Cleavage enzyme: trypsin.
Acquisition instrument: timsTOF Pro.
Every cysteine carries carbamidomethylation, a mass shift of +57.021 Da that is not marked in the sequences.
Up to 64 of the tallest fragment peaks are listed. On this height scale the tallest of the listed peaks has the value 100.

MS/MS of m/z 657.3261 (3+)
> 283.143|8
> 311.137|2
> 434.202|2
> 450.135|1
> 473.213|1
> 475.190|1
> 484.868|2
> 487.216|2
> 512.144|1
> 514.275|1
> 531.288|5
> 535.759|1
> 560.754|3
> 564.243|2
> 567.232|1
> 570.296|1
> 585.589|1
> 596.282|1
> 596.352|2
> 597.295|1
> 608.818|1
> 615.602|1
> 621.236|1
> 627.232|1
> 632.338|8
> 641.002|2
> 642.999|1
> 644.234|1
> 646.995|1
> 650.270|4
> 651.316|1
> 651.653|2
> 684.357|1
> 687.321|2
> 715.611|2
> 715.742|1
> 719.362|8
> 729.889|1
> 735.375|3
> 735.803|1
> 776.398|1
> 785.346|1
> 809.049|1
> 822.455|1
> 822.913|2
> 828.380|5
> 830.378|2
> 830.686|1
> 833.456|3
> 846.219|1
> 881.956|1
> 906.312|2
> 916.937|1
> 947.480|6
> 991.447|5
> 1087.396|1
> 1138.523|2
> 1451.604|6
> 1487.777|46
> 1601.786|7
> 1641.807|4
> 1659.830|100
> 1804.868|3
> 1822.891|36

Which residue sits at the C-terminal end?
Arginine, i.e. R.

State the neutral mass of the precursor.
The calculation (m/z − 1.00728) × 3 returns 1968.956 Da.

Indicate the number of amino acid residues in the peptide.
17 residues long.

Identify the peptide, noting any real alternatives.
FYGDSRPTVDLSTENLR (prob. 0.95)

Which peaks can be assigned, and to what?
531.29 [y4]; 632.34 [y5]; 719.36 [y6]; 947.48 [y8]; 1487.78 [y13]; 1659.83 [y15]; 1822.89 [y16]; 311.14 [b2]; 1138.52 [b10]; 1641.81 [y15-H2O]; 1804.87 [y16-H2O]; 560.75 [b10-H2O++]; 283.14 [a2]; 651.32 [precursor-H2O+++]; 651.65 [precursor-NH3+++]

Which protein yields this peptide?
Serine protease 59, putative (A0A8C7U8R9, Oncorhynchus mykiss), residues 127 to 143; number of other genes with the same peptide: 1.

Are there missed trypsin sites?
No site was missed.

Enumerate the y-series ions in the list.
y4, y5, y6, y8, y13, y15 and y16.

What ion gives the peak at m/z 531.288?
m/z 531.288 is y4: the last 4 residues (ENLR), charge 1+.